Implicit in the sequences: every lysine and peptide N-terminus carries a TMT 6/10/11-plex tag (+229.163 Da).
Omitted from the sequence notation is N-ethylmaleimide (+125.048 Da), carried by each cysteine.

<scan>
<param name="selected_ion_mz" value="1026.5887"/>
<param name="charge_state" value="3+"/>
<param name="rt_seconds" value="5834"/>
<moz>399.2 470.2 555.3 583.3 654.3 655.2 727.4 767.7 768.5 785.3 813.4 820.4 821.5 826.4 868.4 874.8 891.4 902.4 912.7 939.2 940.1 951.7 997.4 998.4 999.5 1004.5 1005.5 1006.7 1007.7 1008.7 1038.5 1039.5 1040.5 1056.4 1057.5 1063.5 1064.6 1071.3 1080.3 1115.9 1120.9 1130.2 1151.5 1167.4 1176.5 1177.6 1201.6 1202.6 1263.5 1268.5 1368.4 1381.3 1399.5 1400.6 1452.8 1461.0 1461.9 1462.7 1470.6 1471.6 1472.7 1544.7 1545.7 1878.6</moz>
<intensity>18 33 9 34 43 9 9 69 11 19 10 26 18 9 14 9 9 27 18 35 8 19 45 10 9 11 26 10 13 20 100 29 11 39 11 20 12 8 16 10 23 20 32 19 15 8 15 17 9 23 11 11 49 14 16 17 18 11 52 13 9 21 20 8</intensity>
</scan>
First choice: AQQGIVFLDEVDKIGSVPGIHQLR
Reliability: firm, 99%
Formula: C133[13C]8H231N35[15N]2O39 | Mass error: +0.1 ppm | Backbone bonds with an ion: 11 of 23 | Source protein: ATP-dependent clpX-like chaperone, mitochondrial (Clpx, Q9JHS4) | Protein's organism: Mus musculus | Measured neutral mass: 3076.744 Da
Fragment annotation: y3-NH3 399.2; y14^3 583.3; b5 727.4; y12^2 767.7; y7 820.4; y7 M+1 821.5; b6 826.4; y14^2 874.8; y8-NH3 902.4; y15^2 939.2; b13^2 951.7; y10 1063.5; y10 M+1 1064.6; b16-H2O^2 1071.3; b16^2 1080.3; b17-H2O^2 1120.9; y11 or y19^2 1176.5; b9 1201.6; b20^2 1263.5; b23^2 1452.8; b12 1544.7; b12 M+1 1545.7

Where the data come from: The specimen is from Mus musculus. The digesting enzyme was trypsin. The instrument was LTQ Orbitrap Velos, and the fragmentation method was CID. Low-resolution MS/MS; allow 0.5 m/z on fragment masses.